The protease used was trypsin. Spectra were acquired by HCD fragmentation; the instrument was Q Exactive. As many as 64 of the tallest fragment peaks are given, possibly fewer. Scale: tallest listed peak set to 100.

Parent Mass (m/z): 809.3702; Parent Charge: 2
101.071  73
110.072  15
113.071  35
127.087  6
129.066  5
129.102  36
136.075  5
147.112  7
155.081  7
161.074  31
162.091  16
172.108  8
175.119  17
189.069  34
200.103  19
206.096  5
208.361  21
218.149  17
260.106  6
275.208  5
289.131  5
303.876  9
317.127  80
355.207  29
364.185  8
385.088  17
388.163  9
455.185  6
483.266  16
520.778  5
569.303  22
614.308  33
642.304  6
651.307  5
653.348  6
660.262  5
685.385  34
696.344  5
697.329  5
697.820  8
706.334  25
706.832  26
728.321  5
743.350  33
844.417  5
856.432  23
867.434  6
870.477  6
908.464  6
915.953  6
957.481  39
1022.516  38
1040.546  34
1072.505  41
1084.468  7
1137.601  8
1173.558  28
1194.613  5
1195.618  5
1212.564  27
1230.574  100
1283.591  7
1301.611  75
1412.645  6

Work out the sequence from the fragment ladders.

Neutral mass 1616.726 Da (precursor m/z 809.3702, 2+).

The y series goes from the C-terminus, and its starting value is water plus a proton (19.018):
y1 147.112: +128.094 = K
y2 218.149: +71.037 = A
y3 355.207: +137.058 = H
y4 483.266: +128.059 = Q
y5 614.308: +131.042 = M
y6 743.350: +129.042 = E
y7 856.432: +113.082 = L/I
y8 957.481: +101.049 = T
y9 1072.505: +115.024 = D
y10 1173.558: +101.053 = T
y11 1230.574: +57.016 = G
y12 1301.611: +71.037 = A
What is left from the last y ion to MH+: 316.12 = a mass that would fit C(+57.02) + R

The b ladder begins at 1.007 (a proton) and is read from the N-terminus:
b2 189.069: +188.062 = a mass that would fit G + M, or S + T
b3 317.127: +128.058 = Q
b4 388.163: +71.036 = A

Partial sequence: <gap 188.062>QAGTDTLEMQHAK. L is written for L/I.

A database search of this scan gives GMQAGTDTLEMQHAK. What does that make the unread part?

GM accounts for the 188.062 gap (calc. 188.062).
Calculated mass 1616.729 Da; observed 1616.726 Da.

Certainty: confident, 99%
Peak labels: [(101.071, "Imm-Q"), (110.072, "Imm-H"), (129.066, "int. AG"), (129.102, "y1-H2O"), (147.112, "y1"), (161.074, "a2"), (172.108, "int. QA-CO"), (189.069, "b2"), (200.103, "int. QA"), (218.149, "y2"), (260.106, "int. MQ"), (289.131, "a3"), (317.127, "b3"), (355.207, "y3"), (388.163, "b4"), (483.266, "y4"), (614.308, "y5"), (642.304, "y12-H2O 2+"), (651.307, "y12 2+"), (706.334, "y13-H2O 2+"), (706.832, "y13-NH3 2+"), (743.350, "y6"), (856.432, "y7"), (957.481, "y8"), (1072.505, "y9"), (1173.558, "y10"), (1212.564, "y11-H2O"), (1230.574, "y11"), (1283.591, "y12-H2O"), (1301.611, "y12"), (1412.645, "y13-NH3")]